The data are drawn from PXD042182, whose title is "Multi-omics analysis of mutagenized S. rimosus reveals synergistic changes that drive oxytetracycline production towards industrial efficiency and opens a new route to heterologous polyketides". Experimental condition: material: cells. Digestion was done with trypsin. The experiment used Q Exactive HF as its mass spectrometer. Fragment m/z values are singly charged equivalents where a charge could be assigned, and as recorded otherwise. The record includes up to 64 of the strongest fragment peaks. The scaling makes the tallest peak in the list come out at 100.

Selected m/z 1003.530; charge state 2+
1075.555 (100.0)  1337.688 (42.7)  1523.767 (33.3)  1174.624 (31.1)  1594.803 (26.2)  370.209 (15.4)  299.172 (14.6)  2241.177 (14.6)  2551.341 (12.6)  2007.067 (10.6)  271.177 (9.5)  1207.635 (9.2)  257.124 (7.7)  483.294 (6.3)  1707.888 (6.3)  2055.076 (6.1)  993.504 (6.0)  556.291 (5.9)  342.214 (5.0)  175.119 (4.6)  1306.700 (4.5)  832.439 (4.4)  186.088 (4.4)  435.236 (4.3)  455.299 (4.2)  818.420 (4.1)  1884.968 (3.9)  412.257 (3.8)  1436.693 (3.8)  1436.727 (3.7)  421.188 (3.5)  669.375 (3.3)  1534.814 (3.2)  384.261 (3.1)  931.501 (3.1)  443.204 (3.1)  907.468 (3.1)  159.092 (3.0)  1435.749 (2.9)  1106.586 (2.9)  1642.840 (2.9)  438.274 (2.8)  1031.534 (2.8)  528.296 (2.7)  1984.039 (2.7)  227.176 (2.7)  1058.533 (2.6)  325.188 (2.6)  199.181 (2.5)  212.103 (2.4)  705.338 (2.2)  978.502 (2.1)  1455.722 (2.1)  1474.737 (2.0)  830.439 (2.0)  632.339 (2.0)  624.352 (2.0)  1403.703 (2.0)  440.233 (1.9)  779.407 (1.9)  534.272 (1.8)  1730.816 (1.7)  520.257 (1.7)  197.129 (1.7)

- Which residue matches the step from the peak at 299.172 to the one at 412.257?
  The observed gap, 113.085, agrees with the residue mass of leucine or isoleucine (L/I), 113.084.

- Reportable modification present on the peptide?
  None.

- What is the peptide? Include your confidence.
  GGAIIAWYVPAGATAATPYR (prob. 0.99)

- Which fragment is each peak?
  m/z 159.092: imm W
m/z 175.119: y_1
m/z 186.088: b_3
m/z 197.129: internal-VP
m/z 199.181: internal-II-CO
m/z 227.176: internal-II
m/z 271.177: a_4
m/z 299.172: b_4
m/z 325.188: internal-VPAG
m/z 384.261: a_5
m/z 412.257: b_5
m/z 421.188: internal-AWY
m/z 435.236: y_3
m/z 455.299: a_6
m/z 483.294: b_6
m/z 520.257: internal-AWYV
m/z 534.272: internal-IAWY
m/z 669.375: b_7
m/z 779.407: y_7
m/z 832.439: b_8
m/z 907.468: y_9
m/z 931.501: b_9
m/z 978.502: y_10
m/z 1058.533: y_11-NH3
m/z 1075.555: y_11
m/z 1174.624: y_12
m/z 1337.688: y_13
m/z 1523.767: y_14
m/z 1594.803: y_15
m/z 1707.888: y_16

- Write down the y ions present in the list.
  y1, y3, y7, y9, y10, y11, y12, y13, y14, y15 and y16.

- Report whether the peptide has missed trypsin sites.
  No, none.